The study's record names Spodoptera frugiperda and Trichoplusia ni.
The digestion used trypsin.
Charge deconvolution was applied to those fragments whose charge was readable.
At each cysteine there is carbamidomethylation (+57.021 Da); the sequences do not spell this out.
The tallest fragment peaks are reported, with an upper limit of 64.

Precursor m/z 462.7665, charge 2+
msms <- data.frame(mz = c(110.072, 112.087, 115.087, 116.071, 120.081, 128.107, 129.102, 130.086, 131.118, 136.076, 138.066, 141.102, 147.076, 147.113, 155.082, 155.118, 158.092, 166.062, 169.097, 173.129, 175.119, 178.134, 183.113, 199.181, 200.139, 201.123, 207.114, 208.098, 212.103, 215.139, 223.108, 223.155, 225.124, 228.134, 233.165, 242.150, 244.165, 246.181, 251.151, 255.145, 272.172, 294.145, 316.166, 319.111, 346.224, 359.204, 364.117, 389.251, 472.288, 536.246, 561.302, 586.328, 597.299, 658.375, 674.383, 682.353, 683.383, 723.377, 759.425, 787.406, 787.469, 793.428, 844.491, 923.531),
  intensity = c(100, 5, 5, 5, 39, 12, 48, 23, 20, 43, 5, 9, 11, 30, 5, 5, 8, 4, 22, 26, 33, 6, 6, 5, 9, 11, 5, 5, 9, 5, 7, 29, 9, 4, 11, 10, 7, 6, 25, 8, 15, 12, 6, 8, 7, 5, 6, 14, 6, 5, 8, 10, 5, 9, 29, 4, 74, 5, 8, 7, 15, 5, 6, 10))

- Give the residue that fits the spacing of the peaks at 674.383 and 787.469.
  A difference of 113.086 is observed; it matches leucine or isoleucine (L/I), residue mass 113.084.

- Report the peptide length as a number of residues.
  8 residues in total.

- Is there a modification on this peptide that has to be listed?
  No, nothing to report.

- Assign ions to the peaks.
  imm(H) at 110.072 | imm(R-NH3) at 112.087 | y1-NH3 at 158.092 | y1 at 175.119 | a2 at 223.155 | b2 at 251.151 | b3-H2O at 346.224 | y3 at 389.251 | y5 at 561.302 | y6 at 674.383 | y7 at 787.469

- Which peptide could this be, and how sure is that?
  HLIGDTIR
Confidence: 90%

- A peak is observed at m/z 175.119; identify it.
  m/z 175.119 is assigned as y1, that is, the last residue (R), charge 1+.